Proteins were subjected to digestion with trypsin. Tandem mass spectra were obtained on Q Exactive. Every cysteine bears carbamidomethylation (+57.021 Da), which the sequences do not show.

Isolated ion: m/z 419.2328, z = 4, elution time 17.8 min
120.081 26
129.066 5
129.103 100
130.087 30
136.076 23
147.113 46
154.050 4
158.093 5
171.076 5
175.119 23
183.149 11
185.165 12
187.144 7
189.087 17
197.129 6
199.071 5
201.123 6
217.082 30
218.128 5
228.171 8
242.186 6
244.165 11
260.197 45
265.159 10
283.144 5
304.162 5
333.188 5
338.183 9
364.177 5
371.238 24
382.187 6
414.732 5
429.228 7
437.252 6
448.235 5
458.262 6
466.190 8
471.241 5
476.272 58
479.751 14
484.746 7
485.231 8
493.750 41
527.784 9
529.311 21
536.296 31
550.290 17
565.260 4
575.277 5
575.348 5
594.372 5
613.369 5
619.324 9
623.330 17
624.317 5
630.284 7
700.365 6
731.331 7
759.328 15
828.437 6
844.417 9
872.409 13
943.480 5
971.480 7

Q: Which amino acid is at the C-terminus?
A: K = lysine.

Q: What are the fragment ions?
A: 147.11 -> y1 +K; 260.20 -> y2 +L; 476.27 -> y4 +SE; 228.17 -> b2 +KV; 458.26 -> b4 +TE; 429.23 -> b7++ +ENR; 493.75 -> b8++ +E; 550.29 -> b9++ +L; 129.10 -> y1-H2O; 130.09 -> y1-NH3; 242.19 -> y2-H2O; 484.75 -> b8-H2O++; 485.23 -> b8-NH3++; 414.73 -> precursor-H2O++++

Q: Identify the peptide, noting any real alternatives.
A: KVTEENRELVSELK (prob. 99%)

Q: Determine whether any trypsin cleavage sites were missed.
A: The number of missed sites is 2: after K1 and R7.

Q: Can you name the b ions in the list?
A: b2, b4, b7, b8 and b9.

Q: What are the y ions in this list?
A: y1, y2 and y4.